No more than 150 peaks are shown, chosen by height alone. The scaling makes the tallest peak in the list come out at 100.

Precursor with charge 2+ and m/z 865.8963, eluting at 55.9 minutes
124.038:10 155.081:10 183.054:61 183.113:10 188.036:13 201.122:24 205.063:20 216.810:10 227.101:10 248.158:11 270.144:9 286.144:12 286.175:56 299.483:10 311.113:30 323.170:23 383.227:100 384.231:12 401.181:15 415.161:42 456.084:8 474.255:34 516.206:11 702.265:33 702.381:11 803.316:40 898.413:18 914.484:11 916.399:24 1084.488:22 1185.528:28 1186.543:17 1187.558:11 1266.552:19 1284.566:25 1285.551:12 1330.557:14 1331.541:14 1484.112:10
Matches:
1. EVGM(ox)LTGEDREDPPGL | 0.90
PTMs: oxidation on M4 | Calculated monoisotopic mass: 1729.7829 Da | Error: -2.8 ppm | Share of listed intensity explained: 48% | Bond coverage: 6 of 15 | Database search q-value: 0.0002
Matched peaks:
internal-PG: 155.081
a2: 201.122
internal-GM(ox): 205.063
b3: 286.144
y3: 286.175
y4: 383.227
y4 13C: 384.231
b4-18: 415.161
internal-DRED: 516.206
y8: 898.413
y10: 1084.488
y11: 1185.528
b12-64: 1284.566
b12-18: 1330.557
b12-17: 1331.541

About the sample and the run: Taxonomy: Nitrospira moscoviensis. Experimental condition: run type: fraction series; strain: M-1; genome: NZ_CP011801.1; material: cells; medium: NOB mineral salts medium with nitrite; setting: membrane bioreactor, steady state; extract: soluble protein fraction, high pH reversed-phase fractionated; fraction: high pH fraction 2. Digestion: trypsin. Source instrument: Q Exactive.